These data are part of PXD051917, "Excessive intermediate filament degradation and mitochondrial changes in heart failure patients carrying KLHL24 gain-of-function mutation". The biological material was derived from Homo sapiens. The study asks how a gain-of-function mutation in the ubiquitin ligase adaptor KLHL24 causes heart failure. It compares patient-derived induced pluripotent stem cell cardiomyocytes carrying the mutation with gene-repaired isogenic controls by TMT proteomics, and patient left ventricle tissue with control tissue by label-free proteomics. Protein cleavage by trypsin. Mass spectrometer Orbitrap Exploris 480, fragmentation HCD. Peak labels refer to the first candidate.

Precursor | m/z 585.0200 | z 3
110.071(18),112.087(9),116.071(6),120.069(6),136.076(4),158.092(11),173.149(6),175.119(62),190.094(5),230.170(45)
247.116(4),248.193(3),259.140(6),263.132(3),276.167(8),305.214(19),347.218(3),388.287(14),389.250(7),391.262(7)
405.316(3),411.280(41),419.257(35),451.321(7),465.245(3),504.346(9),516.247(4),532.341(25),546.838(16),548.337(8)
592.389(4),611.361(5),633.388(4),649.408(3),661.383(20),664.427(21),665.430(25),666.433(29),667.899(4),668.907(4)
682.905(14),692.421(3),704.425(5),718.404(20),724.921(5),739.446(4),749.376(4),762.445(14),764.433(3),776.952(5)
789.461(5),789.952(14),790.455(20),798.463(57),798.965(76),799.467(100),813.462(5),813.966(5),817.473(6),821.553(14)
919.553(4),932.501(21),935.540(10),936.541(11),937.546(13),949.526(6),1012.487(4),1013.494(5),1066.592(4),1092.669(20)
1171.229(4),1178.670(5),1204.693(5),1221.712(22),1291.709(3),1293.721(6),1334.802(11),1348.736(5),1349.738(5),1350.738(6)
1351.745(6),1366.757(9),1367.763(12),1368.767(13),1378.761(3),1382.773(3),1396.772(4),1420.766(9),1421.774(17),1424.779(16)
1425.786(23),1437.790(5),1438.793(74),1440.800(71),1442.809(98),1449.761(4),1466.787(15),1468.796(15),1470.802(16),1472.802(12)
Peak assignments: 112.087 imm(R-NH3), 158.092 y1-NH3, 175.119 y1, 259.140 y2-NH3, 276.167 y2, 305.214 cleaved tag, 389.250 y3, 391.262 a1, 411.280 y4^2, 419.257 b1, 504.346 a2, 532.341 b2, 546.838 y7^2, 611.361 y8^2, 633.388 a3, 661.383 b3, 667.899 y9^2, 682.905 b7^2, 704.425 GVDK(tmtpro) internal, 718.404 b4, 739.446 b8^2, 799.467 b5-H2O, 817.473 b5, 821.553 y4, 919.553 y5-NH3, 932.501 b6, 1092.669 y7, 1204.693 y8-NH3, 1221.712 y8, 1334.802 y9
Sequence: (tmtpro)-NIEGVDK(tmtpro)LTR
Estimated confidence: confident
Modifications: a TMTpro tag on the N-terminus and a TMTpro tag on K7; Chemical formula: C64[13C]14H135N17[15N]4O23; Calculated mass: 1752.0391 Da; Precursor mass error: -0.5 ppm; Intensity explained: 36%; Backbone bonds with an ion: 9 of 9; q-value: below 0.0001; Species: Homo sapiens; Observed mass: 1752.038 Da; Residues whose order the peaks leave open: none